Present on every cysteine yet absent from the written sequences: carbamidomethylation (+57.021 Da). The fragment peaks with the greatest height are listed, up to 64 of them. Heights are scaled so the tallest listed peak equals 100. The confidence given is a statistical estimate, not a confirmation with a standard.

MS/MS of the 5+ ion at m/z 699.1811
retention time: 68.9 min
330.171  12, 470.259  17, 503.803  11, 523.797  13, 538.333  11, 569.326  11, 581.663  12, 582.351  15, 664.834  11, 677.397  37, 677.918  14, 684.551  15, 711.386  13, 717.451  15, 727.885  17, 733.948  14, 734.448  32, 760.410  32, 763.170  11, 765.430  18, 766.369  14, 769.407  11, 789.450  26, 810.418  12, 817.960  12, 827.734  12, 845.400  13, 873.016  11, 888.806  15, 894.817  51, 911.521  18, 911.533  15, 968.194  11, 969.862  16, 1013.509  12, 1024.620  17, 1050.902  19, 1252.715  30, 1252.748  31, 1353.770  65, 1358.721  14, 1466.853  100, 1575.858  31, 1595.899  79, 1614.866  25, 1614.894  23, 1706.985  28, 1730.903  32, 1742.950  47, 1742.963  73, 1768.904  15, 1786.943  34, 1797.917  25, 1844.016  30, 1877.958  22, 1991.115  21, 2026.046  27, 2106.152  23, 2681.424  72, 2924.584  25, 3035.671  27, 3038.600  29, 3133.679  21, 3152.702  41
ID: DLLNIELPHKVNDFTFEITDLLGHSLIKEK [90%]
PTMs: none | Molecular formula: C160H255N39O48 | Backbone bonds with an ion: 14 of 29 | Observed mass: 3490.869 Da
Ions assigned: 717.451 -> y6, 911.533 -> y8, 1024.620 -> y9, 1252.715 -> y11, 1353.770 -> y12, 677.397 -> y12++, 1466.853 -> y13, 1595.899 -> y14, 1742.963 -> y15, 581.663 -> y15+++, 1844.016 -> y16, 1991.115 -> y17, 2106.152 -> y18, 2681.424 -> y23, 1575.858 -> y27++, 1050.902 -> y27+++, 569.326 -> b5, 2026.046 -> b17, 1013.509 -> b17++, 503.803 -> y9-H2O++, 789.450 -> y14-H2O++, 3133.679 -> y27-NH3, 470.259 -> internal LNIE

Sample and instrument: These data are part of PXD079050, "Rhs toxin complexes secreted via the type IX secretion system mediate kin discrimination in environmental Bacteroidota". Source species: Chryseobacterium nematophagum. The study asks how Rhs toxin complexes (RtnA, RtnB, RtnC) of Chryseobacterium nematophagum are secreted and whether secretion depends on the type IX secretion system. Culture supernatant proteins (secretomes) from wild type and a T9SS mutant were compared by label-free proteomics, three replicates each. Experimental condition: material: culture supernatant (secreted proteins); genotype: wild type; time: overnight culture; extract: TCA precipitation. Proteins were subjected to digestion with trypsin. Mass spectrometer used: timsTOF HT.